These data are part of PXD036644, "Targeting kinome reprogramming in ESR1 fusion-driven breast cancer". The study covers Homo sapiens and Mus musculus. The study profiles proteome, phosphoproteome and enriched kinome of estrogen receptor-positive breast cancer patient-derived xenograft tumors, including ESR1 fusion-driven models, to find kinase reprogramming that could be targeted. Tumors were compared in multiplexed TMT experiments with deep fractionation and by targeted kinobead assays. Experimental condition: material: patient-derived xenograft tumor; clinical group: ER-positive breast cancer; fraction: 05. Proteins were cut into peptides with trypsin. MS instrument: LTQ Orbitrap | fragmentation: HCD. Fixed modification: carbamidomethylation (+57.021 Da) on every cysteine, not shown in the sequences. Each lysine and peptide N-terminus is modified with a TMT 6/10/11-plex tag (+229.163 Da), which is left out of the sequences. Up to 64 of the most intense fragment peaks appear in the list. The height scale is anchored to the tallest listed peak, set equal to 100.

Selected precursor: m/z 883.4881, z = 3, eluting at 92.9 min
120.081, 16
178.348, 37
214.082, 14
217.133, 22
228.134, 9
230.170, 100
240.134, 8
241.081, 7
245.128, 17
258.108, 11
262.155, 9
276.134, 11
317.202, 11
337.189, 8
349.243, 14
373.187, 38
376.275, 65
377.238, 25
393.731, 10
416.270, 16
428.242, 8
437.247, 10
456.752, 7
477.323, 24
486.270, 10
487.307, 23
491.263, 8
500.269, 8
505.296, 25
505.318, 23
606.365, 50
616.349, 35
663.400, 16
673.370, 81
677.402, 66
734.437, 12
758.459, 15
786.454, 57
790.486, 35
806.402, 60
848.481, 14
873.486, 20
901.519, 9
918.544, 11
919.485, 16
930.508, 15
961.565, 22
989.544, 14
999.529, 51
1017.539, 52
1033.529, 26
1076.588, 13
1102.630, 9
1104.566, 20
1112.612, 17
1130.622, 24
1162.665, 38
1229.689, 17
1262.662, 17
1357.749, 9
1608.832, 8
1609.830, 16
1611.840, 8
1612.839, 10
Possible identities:
* SVAEGLSGSLVQEPFQLATEK - 0.99
Calculated monoisotopic mass: 2647.4474 Da | Precursor mass error: -1.9 ppm | Bond coverage: 19 of 20 | Protein match: Targeting protein for Xklp2 (TPX2, Q9ULW0) | Location: 646-666 | Taxon: Homo sapiens | Precursor neutral mass: 2647.442 Da
Assigned peaks: {"tag ion": 230.170, "b5": 673.370, "y4": 677.402, "y1": 376.275, "b6": 786.454, "b9": 1017.539, "b9-H2O": 999.529, "y3": 606.365, "int(PFQ)": 373.187, "y8": 1162.665, "y5": 790.486, "b4": 616.349, "b10": 1130.622, "b3": 487.307, "y2": 505.318, "int(PF-CO)": 217.133, "b7": 873.486, "b10-H2O": 1112.612, "int(PF)": 245.128, "b11": 1229.689, "Imm-F": 120.081, "b2": 416.270, "b8": 930.508, "a6": 758.459, "a9": 989.544, "y6": 918.544, "b1": 317.202, "int(FQ)": 276.134, "int(QE)": 258.108, "int(PFQL)": 486.270, "y6-NH3": 901.519, "b12": 1357.749, "a10": 1102.630, "int(VQ)": 228.134}